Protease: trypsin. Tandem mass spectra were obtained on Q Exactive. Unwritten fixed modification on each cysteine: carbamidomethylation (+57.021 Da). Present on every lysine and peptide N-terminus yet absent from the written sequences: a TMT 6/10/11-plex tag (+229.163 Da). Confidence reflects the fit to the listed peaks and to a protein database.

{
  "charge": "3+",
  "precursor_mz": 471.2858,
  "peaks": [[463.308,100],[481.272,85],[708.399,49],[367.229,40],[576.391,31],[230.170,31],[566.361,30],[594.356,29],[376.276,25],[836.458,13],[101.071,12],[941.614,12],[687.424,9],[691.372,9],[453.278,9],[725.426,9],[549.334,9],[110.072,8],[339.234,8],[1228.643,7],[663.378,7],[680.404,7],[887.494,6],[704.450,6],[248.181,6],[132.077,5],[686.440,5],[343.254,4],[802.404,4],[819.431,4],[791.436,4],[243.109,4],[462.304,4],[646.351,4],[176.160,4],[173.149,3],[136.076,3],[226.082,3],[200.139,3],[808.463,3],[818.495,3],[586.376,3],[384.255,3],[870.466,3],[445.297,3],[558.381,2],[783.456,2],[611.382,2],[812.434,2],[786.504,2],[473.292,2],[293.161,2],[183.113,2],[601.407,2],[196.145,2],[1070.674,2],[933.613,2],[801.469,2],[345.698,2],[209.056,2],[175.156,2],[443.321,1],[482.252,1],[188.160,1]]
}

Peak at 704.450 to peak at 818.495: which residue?
A gap of 114.045 fits asparagine (N), residue mass 114.043.

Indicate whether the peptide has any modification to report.
None to report.

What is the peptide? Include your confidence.
HNLNQLSK (0.99)

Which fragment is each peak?
101.07 (Q immonium), 110.07 (H immonium), 230.17 (tag ion), 243.11 (int NQ), 339.23 (a1), 345.70 (b4-H2O^2+), 367.23 (b1), 376.28 (y1), 445.30 (y2-H2O), 453.28 (a2), 463.31 (y2), 481.27 (b2), 558.38 (y3-H2O), 566.36 (a3), 576.39 (y3), 594.36 (b3), 680.40 (a4), 686.44 (y4-H2O), 687.42 (y4-NH3), 691.37 (b4-NH3), 704.45 (y4), 708.40 (b4), 801.47 (y5-NH3), 808.46 (a5), 818.50 (y5), 819.43 (b5-NH3), 836.46 (b5)